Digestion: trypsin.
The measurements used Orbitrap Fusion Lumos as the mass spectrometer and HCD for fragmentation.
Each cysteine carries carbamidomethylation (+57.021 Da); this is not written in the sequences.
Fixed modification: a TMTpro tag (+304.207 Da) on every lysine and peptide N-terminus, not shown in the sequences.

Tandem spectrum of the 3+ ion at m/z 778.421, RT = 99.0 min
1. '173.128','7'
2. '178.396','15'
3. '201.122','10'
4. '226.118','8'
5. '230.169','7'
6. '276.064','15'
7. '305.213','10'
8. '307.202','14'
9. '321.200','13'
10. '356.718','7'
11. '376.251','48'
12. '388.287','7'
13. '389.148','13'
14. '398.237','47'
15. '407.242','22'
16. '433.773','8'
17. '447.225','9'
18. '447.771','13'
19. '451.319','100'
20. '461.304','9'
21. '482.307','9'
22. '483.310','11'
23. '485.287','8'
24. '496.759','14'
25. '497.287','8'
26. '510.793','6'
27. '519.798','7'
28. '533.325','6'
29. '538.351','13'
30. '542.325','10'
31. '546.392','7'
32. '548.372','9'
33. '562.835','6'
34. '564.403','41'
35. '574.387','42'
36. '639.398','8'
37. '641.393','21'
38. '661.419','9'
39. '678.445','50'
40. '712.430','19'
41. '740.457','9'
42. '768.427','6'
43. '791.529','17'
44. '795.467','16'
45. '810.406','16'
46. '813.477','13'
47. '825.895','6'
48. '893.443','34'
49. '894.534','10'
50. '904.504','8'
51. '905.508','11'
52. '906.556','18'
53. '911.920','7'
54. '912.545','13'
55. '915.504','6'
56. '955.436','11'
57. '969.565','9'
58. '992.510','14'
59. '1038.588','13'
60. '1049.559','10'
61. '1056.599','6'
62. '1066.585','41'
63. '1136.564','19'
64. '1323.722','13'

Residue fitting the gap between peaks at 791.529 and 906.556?
Difference 115.027, in line with aspartate (D) (residue mass 115.027).

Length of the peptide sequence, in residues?
It has 16 residues.

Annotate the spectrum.
m/z 451.319: y1
m/z 678.445: y3
m/z 376.251: b1
m/z 1066.585: y6
m/z 564.403: y2
m/z 893.443: b6-H2O
m/z 641.393: b4-H3PO4
m/z 712.430: b5-H3PO4
m/z 1136.564: b9-H2O
m/z 906.556: y5
m/z 791.529: y4
m/z 810.406: b5
m/z 276.064: internal CD
m/z 992.510: b7-H2O
m/z 389.148: internal ICD
m/z 1323.722: y9
m/z 912.545: b7-H3PO4
m/z 813.477: b6-H3PO4
m/z 1049.559: y6-NH3
m/z 542.325: b3-H3PO4
m/z 305.213: intact tag
m/z 201.122: internal TV
m/z 661.419: y3-NH3
m/z 969.565: b8-H3PO4
m/z 173.128: internal TV-CO
m/z 546.392: y2-H2O
m/z 1056.599: b9-H3PO4

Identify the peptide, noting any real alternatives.
APS[+79.9663]VATVGSICDLNLK
P(correct): 0.99

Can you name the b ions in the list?
b1 and b5.

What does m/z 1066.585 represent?
m/z 1066.585, ion y6, the last 6 residues (CDLNLK), charge 1+.

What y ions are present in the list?
y1, y2, y3, y4, y5, y6 and y9.